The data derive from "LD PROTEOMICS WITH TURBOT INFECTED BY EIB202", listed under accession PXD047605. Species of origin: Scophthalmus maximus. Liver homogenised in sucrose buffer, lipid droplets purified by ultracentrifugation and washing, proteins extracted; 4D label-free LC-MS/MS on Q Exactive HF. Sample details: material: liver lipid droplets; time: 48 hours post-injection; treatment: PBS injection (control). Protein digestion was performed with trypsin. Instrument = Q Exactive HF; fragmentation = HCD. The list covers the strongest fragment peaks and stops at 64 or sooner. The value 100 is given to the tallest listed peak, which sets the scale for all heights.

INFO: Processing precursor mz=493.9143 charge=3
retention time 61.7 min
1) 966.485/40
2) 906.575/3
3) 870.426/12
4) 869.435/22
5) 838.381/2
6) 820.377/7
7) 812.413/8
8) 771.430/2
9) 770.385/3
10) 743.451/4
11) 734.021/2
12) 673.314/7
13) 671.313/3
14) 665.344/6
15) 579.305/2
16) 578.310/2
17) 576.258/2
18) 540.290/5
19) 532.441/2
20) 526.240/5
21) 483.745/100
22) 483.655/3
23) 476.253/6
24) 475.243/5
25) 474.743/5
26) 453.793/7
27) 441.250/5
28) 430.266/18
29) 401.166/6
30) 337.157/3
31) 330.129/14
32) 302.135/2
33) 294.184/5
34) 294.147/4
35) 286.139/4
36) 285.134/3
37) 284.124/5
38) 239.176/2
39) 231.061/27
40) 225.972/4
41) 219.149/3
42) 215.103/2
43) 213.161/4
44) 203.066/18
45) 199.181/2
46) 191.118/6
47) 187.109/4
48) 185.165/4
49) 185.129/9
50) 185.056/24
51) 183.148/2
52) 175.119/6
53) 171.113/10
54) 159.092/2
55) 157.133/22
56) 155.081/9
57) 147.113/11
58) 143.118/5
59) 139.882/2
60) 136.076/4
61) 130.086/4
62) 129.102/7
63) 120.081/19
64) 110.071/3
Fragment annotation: y1 = 147.113 | y2 = 294.184 | y3 = 441.250 | y4 = 578.310 | y5 = 665.344 | y6 = 812.413 | y7 = 869.435 | y8 = 966.485 | y8 2+ = 483.745 | y9 2+ = 540.290 | b2 = 231.061 | b3 = 330.129 | b4 = 401.166 | y1-H2O = 129.102 | y1-NH3 = 130.086 | y8-H2O 2+ = 474.743 | a2 = 203.066 | a3 = 302.135 | int. VA-CO = 143.118 | int. PG = 155.081 | int. AL-CO = 157.133 | int. VA = 171.113 | int. AL = 185.129 | int. DV-CO = 187.109 | int. DV = 215.103 | int. HF = 285.134 | int. DVA = 286.139 | int. PGFSH = 526.240 | int. PGFSHF = 673.314 | imm H = 110.071 | imm F = 120.081 | y8-H2O 2+ 13C = 475.243
First choice: DDVALPGFSHFFK
Assignment confidence: 99%
PTMs: none; Molecular formula: C71H98N16O19; Theoretical neutral mass: 1478.7194 Da; Precursor mass error: +1.1 ppm; Intensity explained: 72%; Cleavages seen: 11 of 12; Residues the ladder does not order: none